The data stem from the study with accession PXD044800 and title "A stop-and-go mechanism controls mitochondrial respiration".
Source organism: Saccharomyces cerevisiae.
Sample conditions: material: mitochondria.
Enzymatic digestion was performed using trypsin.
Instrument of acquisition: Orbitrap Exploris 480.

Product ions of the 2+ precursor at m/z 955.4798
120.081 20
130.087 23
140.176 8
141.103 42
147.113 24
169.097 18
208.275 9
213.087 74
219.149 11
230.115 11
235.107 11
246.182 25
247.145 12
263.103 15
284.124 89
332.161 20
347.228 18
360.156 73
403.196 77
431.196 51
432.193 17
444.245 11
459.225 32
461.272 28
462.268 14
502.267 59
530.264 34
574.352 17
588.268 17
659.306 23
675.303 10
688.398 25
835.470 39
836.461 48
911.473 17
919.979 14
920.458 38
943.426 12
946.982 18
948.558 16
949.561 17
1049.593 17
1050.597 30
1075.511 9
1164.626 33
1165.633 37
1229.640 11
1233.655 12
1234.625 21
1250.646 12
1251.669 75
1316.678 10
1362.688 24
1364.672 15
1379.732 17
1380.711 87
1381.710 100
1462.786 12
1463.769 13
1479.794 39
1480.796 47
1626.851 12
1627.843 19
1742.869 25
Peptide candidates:
1. APDFVESN(deam)TIFNLNTVK	good
Calculated mass: 1908.9469 Da
Mass error: -1.0 ppm
Matched intensity: 81%
Bond coverage: 16 of 16
Protein match: Cytochrome c oxidase subunit 1 (COX1, P00401)
Taxon: Saccharomyces cerevisiae
Neutral mass: 1908.945 Da
Stretches of unproven order: none
Matched peaks: [(1381.710, "y12 isotope"), (284.124, "b3"), (1380.711, "y12"), (403.196, "a4"), (1251.669, "y11"), (213.087, "int PD"), (360.156, "int PDF"), (502.267, "a5"), (431.196, "b4"), (1480.796, "y13 isotope"), (141.103, "a2"), (1479.794, "y13"), (835.470, "y7"), (1165.633, "y10 isotope"), (530.264, "b5"), (1164.626, "y10"), (459.225, "int PDFV"), (461.272, "y4"), (688.398, "y6"), (246.182, "y2"), (147.113, "y1"), (1362.688, "y12-H2O"), (130.087, "y1-NH3"), (659.306, "b6"), (1234.625, "y11-NH3"), (120.081, "imm(F)"), (1627.843, "y14 isotope"), (169.097, "b2"), (347.228, "y3"), (946.982, "precursor-NH3^2+"), (949.561, "y8 isotope"), (1049.593, "y9"), (574.352, "y5"), (588.268, "int PDFVE"), (948.558, "y8"), (263.103, "int DF"), (919.979, "y16^2+"), (1233.655, "y11-H2O"), (247.145, "int FV"), (1626.851, "y14"), (219.149, "int FV-CO"), (235.107, "int DF-CO"), (444.245, "y4-NH3"), (675.303, "int PDFVES"), (1075.511, "b10")]